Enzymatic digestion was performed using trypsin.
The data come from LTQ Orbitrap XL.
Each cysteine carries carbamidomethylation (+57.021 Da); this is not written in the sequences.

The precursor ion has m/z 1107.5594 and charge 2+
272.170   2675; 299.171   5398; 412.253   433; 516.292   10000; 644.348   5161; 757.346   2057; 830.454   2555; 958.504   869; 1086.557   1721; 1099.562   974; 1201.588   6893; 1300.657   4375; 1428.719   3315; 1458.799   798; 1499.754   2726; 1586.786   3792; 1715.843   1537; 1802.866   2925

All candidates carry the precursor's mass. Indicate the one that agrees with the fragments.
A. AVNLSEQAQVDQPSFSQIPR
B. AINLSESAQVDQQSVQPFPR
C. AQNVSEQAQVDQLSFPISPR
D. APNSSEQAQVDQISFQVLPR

AINLSESAQVDQQSVQPFPR, candidate B. A count of matched b and y ions gives 1 for A, 15 for B, 2 for C and 1 for D.

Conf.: firm
What each peak is: y_2 at 272.170, b_3 at 299.171, b_4 at 412.253, y_4 at 516.292, y_5 at 644.348, y_7 at 830.454, y_8 at 958.504, y_9 at 1086.557, y_10 at 1201.588, y_11 at 1300.657, y_12 at 1428.719, y_13 at 1499.754, y_14 at 1586.786, y_15 at 1715.843, y_16 at 1802.866